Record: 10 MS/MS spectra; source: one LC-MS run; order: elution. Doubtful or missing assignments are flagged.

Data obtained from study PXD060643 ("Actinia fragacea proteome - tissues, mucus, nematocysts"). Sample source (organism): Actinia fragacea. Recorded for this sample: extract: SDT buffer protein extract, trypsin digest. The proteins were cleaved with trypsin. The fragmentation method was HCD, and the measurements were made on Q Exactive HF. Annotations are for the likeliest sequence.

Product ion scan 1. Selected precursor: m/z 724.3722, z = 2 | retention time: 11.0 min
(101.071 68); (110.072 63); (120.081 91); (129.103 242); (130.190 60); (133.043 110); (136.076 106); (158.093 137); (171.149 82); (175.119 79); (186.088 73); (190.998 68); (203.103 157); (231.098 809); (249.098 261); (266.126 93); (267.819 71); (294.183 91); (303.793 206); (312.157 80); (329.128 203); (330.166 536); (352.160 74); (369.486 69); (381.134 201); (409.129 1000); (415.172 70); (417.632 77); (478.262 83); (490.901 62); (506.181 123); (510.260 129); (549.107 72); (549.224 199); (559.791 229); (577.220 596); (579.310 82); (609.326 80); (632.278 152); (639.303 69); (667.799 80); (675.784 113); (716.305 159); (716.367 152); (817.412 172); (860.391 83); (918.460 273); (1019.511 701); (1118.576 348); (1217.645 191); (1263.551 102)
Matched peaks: 175.12 [y1] | 478.26 [y4] | 579.31 [y5] | 716.37 [y6] | 817.41 [y7] | 918.46 [y8] | 1019.51 [y9] | 510.26 [y9++] | 1118.58 [y10] | 559.79 [y10++] | 1217.65 [y11] | 609.33 [y11++] | 231.10 [b2] | 330.17 [b3] | 158.09 [y1-NH3] | 312.16 [b3-H2O] | 203.10 [a2] | 110.07 [H immonium]
Proposed peptide: TEVVTTTHTTTTR
Confidence: high, 99%
Also possible: -

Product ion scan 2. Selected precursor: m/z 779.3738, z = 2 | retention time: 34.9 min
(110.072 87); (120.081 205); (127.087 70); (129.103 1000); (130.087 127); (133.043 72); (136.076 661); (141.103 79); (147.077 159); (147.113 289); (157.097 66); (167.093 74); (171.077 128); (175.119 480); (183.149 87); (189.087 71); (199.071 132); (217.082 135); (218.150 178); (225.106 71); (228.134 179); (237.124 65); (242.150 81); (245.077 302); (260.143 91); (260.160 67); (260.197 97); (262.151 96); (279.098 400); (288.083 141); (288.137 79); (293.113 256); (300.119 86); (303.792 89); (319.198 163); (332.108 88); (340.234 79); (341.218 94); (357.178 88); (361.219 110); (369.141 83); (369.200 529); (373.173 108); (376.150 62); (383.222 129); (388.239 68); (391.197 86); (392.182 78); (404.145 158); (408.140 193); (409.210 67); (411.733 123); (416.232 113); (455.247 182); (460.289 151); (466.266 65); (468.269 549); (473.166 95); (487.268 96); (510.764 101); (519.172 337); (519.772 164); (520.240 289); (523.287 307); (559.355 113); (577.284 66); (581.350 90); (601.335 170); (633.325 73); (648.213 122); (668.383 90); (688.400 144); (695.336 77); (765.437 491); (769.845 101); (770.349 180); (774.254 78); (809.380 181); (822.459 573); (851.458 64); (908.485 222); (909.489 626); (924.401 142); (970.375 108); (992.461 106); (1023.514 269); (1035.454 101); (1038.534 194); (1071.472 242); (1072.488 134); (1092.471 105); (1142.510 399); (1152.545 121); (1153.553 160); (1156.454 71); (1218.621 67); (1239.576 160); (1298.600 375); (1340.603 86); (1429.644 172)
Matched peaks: 175.12 [y1] | 262.15 [y2] | 361.22 [y3] | 460.29 [y4] | 559.36 [y5] | 688.40 [y6] | 851.46 [y7] | 908.49 [y8] | 1023.51 [y9] | 1152.55 [y10] | 1239.58 [y11] | 217.08 [b2] | 199.07 [b2-H2O] | 189.09 [a2] | 136.08 [Y immonium] | 909.49 [y8 isotope] | 1153.55 [y10 isotope]
Proposed peptide: ESVSEDGYEVVVSR isolated at M+3
Confidence: high, 99%
Also possible: -

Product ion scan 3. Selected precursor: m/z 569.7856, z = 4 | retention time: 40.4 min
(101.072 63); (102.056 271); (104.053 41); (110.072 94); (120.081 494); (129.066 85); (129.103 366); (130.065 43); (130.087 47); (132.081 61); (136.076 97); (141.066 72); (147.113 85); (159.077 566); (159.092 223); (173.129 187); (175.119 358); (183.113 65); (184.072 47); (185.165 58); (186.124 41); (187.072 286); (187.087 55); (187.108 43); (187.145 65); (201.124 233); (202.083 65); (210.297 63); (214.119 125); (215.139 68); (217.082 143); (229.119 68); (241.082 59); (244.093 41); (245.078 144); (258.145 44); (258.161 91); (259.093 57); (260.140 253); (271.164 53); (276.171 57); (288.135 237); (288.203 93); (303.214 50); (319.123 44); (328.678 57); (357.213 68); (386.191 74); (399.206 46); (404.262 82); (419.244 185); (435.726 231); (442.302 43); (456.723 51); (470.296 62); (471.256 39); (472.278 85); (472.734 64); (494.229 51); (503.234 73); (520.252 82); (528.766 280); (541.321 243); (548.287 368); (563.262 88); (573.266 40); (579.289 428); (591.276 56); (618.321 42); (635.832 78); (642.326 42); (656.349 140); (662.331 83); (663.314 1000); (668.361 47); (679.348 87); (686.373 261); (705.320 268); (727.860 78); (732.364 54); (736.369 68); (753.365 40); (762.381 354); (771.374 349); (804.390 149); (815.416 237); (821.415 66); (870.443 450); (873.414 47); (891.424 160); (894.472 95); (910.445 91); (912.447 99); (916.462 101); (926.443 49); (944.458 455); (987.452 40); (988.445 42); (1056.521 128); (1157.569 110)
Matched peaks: 175.12 [y1] | 303.21 [y2] | 404.26 [y3] | 541.32 [y4] | 271.16 [y4++] | 656.35 [y5] | 328.68 [y5++] | 771.37 [y6] | 386.19 [y6++] | 870.44 [y7] | 435.73 [y7++] | 1056.52 [y8] | 528.77 [y8++] | 1157.57 [y9] | 579.29 [y9++] | 635.83 [y10++] | 679.35 [y11++] | 736.37 [y12++] | 187.07 [b2] | 591.28 [b5] | 705.32 [b6] | 804.39 [b7] | 503.23 [b9++] | 753.37 [y6-H2O] | 520.25 [y8-NH3++] | 727.86 [y12-NH3++] | 573.27 [b5-H2O] | 987.45 [b9-H2O] | 988.45 [b9-NH3] | 494.23 [b9-H2O++] | 159.08 [a2] | 173.13 [int(SL-CO)] | 183.11 [int(SL-H2O)] | 184.07 [int(NS-H2O)] | 186.12 [int(NV-CO)] | 187.15 [int(LT-CO)] | 201.12 [int(SL)] | 202.08 [int(NS)] | 214.12 [int(NV)] | 215.14 [int(LT)] | 244.09 [int(EN)] | 258.15 [int(KE)] | 260.14 [int(TW-CO)] | 276.17 [int(FK)] | 288.14 [int(TW)] | 471.26 [int(KENV)] | 102.06 [E immonium] | 110.07 [H immonium] | 120.08 [F immonium] | 159.09 [W immonium]
Proposed peptide: DAFKENVNSLTWVDDHTKR isolated at M+1
Confidence: high, 99%
Also possible: -

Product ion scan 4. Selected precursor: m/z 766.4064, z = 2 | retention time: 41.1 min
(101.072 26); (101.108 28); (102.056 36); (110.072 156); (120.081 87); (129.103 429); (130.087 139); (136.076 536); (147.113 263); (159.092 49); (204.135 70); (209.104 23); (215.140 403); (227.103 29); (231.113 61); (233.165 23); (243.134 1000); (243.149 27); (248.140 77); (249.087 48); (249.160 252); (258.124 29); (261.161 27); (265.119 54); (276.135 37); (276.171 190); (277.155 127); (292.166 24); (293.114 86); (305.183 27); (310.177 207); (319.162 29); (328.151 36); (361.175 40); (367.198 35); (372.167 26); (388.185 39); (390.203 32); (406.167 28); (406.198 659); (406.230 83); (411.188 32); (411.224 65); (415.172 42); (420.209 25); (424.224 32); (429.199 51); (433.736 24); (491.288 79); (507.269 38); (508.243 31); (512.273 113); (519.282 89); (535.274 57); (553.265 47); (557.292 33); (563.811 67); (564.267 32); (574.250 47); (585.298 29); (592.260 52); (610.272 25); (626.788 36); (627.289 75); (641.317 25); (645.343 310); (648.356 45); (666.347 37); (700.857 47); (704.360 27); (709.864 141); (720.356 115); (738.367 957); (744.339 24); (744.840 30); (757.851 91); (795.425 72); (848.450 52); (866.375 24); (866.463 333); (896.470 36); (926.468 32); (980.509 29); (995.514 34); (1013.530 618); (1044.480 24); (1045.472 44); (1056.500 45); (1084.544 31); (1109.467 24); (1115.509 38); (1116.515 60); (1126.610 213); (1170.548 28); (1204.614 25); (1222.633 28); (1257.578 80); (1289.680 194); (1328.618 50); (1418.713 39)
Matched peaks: no ion series assigned
Proposed peptide: no confident match

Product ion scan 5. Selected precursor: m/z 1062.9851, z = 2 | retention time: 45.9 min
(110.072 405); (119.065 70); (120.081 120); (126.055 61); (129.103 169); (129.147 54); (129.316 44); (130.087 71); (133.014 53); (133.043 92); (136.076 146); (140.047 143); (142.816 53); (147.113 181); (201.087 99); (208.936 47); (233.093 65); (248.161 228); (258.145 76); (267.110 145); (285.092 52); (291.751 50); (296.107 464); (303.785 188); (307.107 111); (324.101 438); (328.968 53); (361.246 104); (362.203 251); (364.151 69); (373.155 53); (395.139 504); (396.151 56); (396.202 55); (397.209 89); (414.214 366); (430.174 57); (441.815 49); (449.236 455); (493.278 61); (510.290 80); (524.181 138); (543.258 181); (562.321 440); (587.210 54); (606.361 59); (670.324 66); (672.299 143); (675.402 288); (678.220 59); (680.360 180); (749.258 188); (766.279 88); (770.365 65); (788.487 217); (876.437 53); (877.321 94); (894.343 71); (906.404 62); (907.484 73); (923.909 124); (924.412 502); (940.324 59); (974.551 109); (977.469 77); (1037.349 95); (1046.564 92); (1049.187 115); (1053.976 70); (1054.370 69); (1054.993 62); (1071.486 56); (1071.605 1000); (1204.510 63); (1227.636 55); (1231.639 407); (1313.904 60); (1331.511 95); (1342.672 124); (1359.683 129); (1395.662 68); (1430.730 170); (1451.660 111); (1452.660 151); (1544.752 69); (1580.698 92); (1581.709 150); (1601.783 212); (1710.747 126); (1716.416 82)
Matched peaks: 147.11 [y1] | 248.16 [y2] | 361.25 [y3] | 680.36 [y6] | 907.48 [y8] | 1451.66 [y14] | 1580.70 [y15] | 923.91 [y17++] | 414.21 [b3] | 543.26 [b4] | 672.30 [b5] | 129.10 [y1-H2O] | 130.09 [y1-NH3] | 396.20 [b3-H2O] | 110.07 [H immonium] | 120.08 [F immonium] | 136.08 [Y immonium] | 924.41 [y17++ isotope] | 1452.66 [y14 isotope] | 1581.71 [y15 isotope]
Proposed peptide: LYHEEGGGEEDNLGFDITK isolated at M+2
Confidence: fairly high, 90%
Also possible: LYHEEGGGEEDN(+0.98)LGFDITK isolated at M+1 - very low, 10%

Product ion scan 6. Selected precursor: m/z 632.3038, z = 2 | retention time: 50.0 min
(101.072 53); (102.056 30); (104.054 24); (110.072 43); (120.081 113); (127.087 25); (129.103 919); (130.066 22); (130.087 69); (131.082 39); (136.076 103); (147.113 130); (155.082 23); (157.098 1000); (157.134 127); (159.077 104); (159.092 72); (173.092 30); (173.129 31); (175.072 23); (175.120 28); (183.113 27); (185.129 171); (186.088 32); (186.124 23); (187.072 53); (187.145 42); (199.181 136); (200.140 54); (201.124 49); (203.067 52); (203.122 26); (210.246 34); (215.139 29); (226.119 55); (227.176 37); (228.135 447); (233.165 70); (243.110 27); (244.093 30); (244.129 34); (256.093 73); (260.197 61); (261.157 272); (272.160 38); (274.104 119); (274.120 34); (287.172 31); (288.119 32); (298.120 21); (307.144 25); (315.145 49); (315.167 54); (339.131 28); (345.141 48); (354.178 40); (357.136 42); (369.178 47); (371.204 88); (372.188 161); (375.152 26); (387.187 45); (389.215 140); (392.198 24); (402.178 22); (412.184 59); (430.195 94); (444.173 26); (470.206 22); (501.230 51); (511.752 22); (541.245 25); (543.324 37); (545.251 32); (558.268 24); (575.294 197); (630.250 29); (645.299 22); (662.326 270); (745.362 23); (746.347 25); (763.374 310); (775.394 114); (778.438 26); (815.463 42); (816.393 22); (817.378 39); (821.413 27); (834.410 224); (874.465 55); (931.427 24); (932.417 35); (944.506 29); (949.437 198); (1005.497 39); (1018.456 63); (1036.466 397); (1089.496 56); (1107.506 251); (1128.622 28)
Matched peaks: 147.11 [y1] | 261.16 [y2] | 389.22 [y3] | 575.29 [y4] | 662.33 [y5] | 763.37 [y6] | 834.41 [y7] | 949.44 [y8] | 1036.47 [y9] | 1107.51 [y10] | 157.10 [b1] | 228.14 [b2] | 315.17 [b3] | 430.20 [b4] | 501.23 [b5] | 130.09 [y1-NH3] | 244.13 [y2-NH3] | 371.20 [y3-H2O] | 372.19 [y3-NH3] | 558.27 [y4-NH3] | 645.30 [y5-NH3] | 745.36 [y6-H2O] | 746.35 [y6-NH3] | 816.39 [y7-H2O] | 817.38 [y7-NH3] | 931.43 [y8-H2O] | 932.42 [y8-NH3] | 1018.46 [y9-H2O] | 1089.50 [y10-H2O] | 545.25 [y10-H2O++] | 412.18 [b4-H2O] | 129.10 [a1] | 200.14 [a2] | 287.17 [a3] | 131.08 [int(AS-CO)] | 155.08 [int(AT-H2O)] | 159.08 [int(AS)] | 173.09 [int(AT)] | 175.07 [int(SD-CO)] | 187.07 [int(DA)] | 203.07 [int(SD)] | 243.11 [int(QN)] | 256.09 [int(ASD-H2O)] | 274.10 [int(ASD)] | 274.12 [int(SW)] | 288.12 [int(DAT)] | 315.15 [int(WQ)] | 345.14 [int(ASDA)] | 375.15 [int(SDAT)] | 402.18 [int(SWQ)] | 101.07 [Q immonium] | 159.09 [W immonium]
Proposed peptide: (+43.01)-LASDATSWQNK
Confidence: fairly high, 90%
Also possible: -

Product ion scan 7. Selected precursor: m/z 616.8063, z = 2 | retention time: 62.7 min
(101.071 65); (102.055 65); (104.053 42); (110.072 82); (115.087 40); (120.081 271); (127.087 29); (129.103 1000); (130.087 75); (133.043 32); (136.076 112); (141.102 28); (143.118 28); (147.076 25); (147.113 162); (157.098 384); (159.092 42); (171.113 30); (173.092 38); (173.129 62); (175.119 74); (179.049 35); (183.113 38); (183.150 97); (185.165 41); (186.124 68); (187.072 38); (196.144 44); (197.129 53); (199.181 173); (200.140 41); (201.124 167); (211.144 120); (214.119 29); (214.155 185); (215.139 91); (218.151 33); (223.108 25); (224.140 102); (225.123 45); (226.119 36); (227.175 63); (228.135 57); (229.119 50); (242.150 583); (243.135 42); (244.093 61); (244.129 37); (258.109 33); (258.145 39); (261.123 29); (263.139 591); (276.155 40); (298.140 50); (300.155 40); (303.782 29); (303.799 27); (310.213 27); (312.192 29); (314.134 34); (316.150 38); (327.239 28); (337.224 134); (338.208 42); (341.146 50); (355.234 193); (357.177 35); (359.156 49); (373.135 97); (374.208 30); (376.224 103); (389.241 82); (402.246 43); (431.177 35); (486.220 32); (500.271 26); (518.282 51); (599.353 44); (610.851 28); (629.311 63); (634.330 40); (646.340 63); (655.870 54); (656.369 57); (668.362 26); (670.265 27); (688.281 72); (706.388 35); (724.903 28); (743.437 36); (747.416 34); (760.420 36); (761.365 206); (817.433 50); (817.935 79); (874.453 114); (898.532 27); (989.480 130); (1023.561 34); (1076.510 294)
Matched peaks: 147.11 [y1] | 276.16 [y2] | 389.24 [y3] | 518.28 [y4] | 646.34 [y5] | 761.37 [y6] | 874.45 [y7] | 989.48 [y8] | 1076.51 [y9] | 157.10 [b1] | 244.13 [b2] | 359.16 [b3] | 130.09 [y1-NH3] | 258.15 [y2-H2O] | 500.27 [y4-H2O] | 629.31 [y5-NH3] | 226.12 [b2-H2O] | 341.15 [b3-H2O] | 129.10 [a1] | 298.14 [int(SDI-H2O)] | 316.15 [int(SDI)] | 357.18 [int(IDQ)] | 373.14 [int(DQE)] | 431.18 [int(SDID)] | 486.22 [int(IDQE)] | 101.07 [Q immonium] | 102.06 [E immonium]
Proposed peptide: (+43.01)-ISDIDQELEK
Confidence: fairly high, 90%
Also possible: -

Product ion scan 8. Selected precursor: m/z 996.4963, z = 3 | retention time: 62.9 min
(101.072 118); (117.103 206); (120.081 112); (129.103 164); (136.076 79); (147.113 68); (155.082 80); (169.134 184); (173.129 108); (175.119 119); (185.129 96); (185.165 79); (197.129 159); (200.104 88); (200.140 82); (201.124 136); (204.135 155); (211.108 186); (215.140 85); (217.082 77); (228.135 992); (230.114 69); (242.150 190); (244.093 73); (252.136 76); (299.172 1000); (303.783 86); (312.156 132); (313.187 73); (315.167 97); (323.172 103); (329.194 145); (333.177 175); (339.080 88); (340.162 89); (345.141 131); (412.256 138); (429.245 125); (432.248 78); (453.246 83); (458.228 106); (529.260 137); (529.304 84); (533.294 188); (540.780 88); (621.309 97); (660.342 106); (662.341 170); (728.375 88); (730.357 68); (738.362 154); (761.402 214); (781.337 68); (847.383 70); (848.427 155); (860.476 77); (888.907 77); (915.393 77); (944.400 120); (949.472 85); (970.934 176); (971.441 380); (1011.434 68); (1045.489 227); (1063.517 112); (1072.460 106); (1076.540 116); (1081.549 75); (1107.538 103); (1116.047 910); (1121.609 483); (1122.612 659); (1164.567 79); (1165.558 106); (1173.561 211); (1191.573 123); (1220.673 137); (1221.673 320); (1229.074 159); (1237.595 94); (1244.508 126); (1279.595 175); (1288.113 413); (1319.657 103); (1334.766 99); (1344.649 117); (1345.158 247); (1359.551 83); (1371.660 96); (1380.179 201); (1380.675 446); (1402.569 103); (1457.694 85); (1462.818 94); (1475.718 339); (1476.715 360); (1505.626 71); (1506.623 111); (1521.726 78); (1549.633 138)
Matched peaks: 147.11 [y1] | 204.14 [y2] | 333.18 [y3] | 432.25 [y4] | 533.29 [y5] | 662.34 [y6] | 761.40 [y7] | 860.48 [y8] | 1076.54 [y10] | 1191.57 [y11] | 1319.66 [y12] | 660.34 [y12++] | 1521.73 [y14] | 1116.05 [y20++] | 1173.56 [y21++] | 1237.60 [y22++] | 1288.11 [y23++] | 1344.65 [y24++] | 1380.18 [y25++] | 228.14 [b2] | 299.17 [b3] | 412.26 [b4] | 129.10 [y1-H2O] | 315.17 [y3-H2O] | 1107.54 [y20-NH3++] | 1164.57 [y21-H2O++] | 1229.07 [y22-NH3++] | 1279.60 [y23-NH3++] | 1371.66 [y25-NH3++] | 211.11 [b2-NH3] | 949.47 [b9-H2O] | 200.14 [a2] | 173.13 [int(TV-CO)] | 185.13 [int(AL)] | 197.13 [int(LT-H2O)] | 200.10 [int(QA)] | 201.12 [int(TV)] | 215.14 [int(LT)] | 217.08 [int(SE)] | 230.11 [int(TQ)] | 242.15 [int(QI)] | 244.09 [int(QD)] | 313.19 [int(QAL)] | 340.16 [int(PNQ)] | 345.14 [int(TQD)] | 453.25 [int(PNQI)] | 458.23 [int(LTQD)] | 101.07 [Q immonium] | 1345.16 [y24++ isotope] | 1380.68 [y25++ isotope]
Proposed peptide: VQALTQDPNQIQEAMKDSEVVETVEGK isolated at M+1
Confidence: high, 99%
Also possible: -

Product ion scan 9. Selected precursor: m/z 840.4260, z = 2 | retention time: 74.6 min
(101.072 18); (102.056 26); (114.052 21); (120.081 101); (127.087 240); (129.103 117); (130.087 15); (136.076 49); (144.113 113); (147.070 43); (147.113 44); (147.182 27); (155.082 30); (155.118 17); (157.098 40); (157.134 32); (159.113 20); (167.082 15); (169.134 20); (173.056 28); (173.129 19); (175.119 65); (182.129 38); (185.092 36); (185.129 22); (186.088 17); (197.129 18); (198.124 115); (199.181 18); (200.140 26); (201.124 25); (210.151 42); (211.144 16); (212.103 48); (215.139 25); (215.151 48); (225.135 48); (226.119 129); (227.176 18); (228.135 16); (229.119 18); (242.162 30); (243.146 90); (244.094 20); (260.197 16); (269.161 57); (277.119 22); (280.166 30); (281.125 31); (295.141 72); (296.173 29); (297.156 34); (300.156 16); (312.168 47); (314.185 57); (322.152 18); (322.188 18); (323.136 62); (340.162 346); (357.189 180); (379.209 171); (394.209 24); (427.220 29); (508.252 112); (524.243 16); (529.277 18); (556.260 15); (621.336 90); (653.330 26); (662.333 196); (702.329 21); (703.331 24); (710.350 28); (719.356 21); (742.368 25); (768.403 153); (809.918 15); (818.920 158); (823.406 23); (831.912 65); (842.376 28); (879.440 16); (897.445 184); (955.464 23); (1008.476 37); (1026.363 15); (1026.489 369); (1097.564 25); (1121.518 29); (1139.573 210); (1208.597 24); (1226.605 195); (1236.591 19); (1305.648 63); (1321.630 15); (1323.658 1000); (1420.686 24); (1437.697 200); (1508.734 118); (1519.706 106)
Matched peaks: 175.12 [y1] | 322.19 [y2] | 379.21 [y3] | 508.25 [y4] | 621.34 [y5] | 768.40 [y6] | 897.45 [y7] | 1026.49 [y8] | 1139.57 [y9] | 1226.61 [y10] | 1323.66 [y11] | 662.33 [y11++] | 1437.70 [y12] | 719.36 [y12++] | 1508.73 [y13] | 243.15 [b2] | 357.19 [b3] | 879.44 [y7-H2O] | 1008.48 [y8-H2O] | 1208.60 [y10-H2O] | 1305.65 [y11-H2O] | 653.33 [y11-H2O++] | 1420.69 [y12-NH3] | 710.35 [y12-H2O++] | 225.14 [b2-H2O] | 226.12 [b2-NH3] | 340.16 [b3-NH3] | 524.24 [b5-NH3] | 144.11 [a1] | 215.15 [a2] | 831.91 [precursor-NH3++] | 157.10 [int(PS-CO)] | 167.08 [int(PS-H2O)] | 173.13 [int(SL-CO)] | 185.09 [int(PS)] | 186.09 [int(AN)] | 201.12 [int(SL)] | 212.10 [int(NP)] | 277.12 [int(EF)] | 300.16 [int(IEG)] | 427.22 [int(PSLE)] | 556.26 [int(PSLEE)] | 703.33 [int(PSLEEF)] | 102.06 [E immonium] | 120.08 [F immonium]
Proposed peptide: (+43.01)-KANPSLEEFIEGFR
Confidence: fairly high, 85%
Also possible: -

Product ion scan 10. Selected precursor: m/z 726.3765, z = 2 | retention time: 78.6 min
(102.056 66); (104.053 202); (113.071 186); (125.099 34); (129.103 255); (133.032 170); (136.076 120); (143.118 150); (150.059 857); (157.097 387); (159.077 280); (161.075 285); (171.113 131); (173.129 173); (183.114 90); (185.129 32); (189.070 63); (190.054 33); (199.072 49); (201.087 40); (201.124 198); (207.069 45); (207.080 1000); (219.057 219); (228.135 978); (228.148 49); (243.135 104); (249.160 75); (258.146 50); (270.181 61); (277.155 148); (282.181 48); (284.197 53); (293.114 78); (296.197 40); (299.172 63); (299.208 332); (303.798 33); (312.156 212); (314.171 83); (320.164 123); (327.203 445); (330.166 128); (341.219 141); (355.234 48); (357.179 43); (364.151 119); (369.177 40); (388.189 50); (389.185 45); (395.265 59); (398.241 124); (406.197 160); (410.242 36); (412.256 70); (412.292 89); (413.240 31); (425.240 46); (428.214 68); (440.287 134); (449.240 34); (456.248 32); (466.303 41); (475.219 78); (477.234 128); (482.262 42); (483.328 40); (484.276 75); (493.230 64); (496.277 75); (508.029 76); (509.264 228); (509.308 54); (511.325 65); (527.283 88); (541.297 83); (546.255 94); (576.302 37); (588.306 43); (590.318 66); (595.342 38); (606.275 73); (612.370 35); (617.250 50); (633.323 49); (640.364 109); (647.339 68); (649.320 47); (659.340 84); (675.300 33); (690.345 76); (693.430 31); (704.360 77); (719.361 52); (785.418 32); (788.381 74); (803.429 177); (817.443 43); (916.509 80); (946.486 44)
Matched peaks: no ion series assigned
Proposed peptide: unidentified